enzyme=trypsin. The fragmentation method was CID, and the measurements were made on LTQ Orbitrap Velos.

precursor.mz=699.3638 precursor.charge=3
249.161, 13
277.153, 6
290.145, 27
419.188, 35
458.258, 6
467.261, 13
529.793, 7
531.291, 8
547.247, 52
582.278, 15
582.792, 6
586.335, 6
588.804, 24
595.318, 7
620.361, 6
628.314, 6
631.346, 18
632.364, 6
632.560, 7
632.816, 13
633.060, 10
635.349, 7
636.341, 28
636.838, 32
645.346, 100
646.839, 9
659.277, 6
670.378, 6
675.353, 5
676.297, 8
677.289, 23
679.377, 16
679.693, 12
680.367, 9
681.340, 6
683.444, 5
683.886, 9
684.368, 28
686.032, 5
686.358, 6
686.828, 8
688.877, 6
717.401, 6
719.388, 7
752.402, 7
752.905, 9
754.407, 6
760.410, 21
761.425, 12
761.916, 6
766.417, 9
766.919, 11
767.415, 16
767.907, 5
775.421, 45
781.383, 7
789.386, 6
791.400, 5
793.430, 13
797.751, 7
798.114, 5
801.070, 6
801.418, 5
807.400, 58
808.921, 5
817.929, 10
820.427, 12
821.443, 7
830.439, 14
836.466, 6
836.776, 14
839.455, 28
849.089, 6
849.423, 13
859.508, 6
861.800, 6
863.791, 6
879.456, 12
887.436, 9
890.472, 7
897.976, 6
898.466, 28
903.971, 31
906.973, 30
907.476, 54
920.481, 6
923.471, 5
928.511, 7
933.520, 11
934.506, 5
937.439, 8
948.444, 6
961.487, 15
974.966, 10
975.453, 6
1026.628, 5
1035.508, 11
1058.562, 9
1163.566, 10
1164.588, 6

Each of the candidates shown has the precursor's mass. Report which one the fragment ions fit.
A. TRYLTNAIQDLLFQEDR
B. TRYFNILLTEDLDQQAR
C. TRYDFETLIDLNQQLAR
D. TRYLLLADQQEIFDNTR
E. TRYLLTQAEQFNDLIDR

TRYLTNAIQDLLFQEDR, choice A.

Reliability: 0.99
Interpreted peaks: 290.145 [y2], 419.188 [y3], 547.247 [y4], 807.400 [y6], 920.481 [y7], 1035.508 [y8], 1163.566 [y9], 635.349 [b5], 820.427 [b7], 933.520 [b8], 467.261 [b8^2], 531.291 [b9^2], 588.804 [b10^2], 645.346 [b11^2], 775.421 [b13^2], 839.455 [b14^2], 903.971 [b15^2], 961.487 [b16^2], 677.289 [y5-NH3], 789.386 [y6-H2O], 458.258 [b8-H2O^2], 636.341 [b11-H2O^2], 766.417 [b13-H2O^2], 830.439 [b14-H2O^2], 249.161 [internal-YL-CO], 277.153 [internal-YL], 636.838 [b11-H2O^2 iso1], 766.919 [b13-H2O^2 iso1], 767.415 [b13-H2O^2 iso2]